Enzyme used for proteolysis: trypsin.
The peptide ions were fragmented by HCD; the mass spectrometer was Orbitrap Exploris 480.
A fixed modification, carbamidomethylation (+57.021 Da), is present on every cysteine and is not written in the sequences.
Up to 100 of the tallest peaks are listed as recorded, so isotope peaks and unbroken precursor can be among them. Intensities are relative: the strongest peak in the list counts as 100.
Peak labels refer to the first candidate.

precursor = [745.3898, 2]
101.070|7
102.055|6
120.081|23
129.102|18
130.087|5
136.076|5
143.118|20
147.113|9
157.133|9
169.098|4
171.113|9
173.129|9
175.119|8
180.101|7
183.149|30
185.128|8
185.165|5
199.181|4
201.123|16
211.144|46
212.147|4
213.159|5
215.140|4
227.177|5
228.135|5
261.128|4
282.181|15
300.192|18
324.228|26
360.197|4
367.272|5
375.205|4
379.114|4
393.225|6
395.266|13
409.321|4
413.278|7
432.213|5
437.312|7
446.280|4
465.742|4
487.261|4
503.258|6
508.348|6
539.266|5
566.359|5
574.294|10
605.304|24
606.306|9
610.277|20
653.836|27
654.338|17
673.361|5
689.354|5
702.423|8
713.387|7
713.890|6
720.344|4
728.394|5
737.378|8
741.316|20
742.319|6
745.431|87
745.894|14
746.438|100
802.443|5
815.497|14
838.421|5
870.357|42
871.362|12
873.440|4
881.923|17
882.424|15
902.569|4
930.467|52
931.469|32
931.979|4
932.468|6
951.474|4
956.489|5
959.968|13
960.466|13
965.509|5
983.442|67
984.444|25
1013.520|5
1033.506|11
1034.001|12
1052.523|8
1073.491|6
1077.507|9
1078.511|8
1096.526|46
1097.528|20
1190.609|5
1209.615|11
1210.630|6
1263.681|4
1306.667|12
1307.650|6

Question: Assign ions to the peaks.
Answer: y1 +R at 175.119, y3 +AF at 393.225, y5 +PD at 605.304, y6 +D at 720.344, y8 +PI at 930.467, y8 2+ at 465.742, y9 +M(+15.99) at 1077.507, y9 2+ at 539.266, y10 +L at 1190.609, b2 +SI at 201.123, b3 +V at 300.192, b4 +L at 413.278, b3-H2O at 282.181, b4-H2O at 395.266, a2 at 173.129, internal VLM(+15.99) at 360.197, Imm-F at 120.081, y5 13C at 606.306, y8 13C at 931.469, y8 13C2 at 932.468, y9 13C at 1078.511

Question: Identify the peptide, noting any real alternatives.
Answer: SIVLM(+15.99)PIDPDAFR
Match confidence: 0.99
Probable co-eluting peptide: IAPLIIEMGCFAR, 2+, precursor 745.89. Ions: b2 at 185.128, b5 at 508.348, y5 at 610.277, y6 at 741.316, y7 at 870.357, y8 at 983.442, y9 at 1096.526, y10 at 1209.615, y11 at 1306.667